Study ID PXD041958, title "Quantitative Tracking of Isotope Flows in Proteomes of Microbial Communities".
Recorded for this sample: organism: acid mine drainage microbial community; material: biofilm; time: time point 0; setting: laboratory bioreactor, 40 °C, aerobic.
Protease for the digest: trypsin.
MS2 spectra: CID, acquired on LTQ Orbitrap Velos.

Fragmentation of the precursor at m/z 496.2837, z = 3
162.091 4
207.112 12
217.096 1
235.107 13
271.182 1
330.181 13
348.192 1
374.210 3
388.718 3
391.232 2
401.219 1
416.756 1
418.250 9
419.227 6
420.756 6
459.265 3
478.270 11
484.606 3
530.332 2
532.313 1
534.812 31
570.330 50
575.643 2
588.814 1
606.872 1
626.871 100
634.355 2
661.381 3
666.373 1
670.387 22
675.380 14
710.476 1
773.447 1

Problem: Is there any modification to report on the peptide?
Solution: No, none to report.

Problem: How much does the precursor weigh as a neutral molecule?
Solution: In daltons, 1485.829, from (m/z − 1.00728) × 3.

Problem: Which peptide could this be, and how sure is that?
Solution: FSLAIDAIDRIPR
Reliability: confident

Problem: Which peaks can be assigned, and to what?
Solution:
a2: 207.11
b2-18: 217.10
b2: 235.11
y4^2: 271.18
b3-18: 330.18
b3: 348.19
a4: 391.23
b4-18: 401.22
y11^3: 418.25
b4: 419.23
y7^2: 420.76
y8^2: 478.27
b5: 532.31
y9^2: 534.81
y10^2: 570.33
y11^2: 626.87
y12-18^2: 661.38
y12^2: 670.39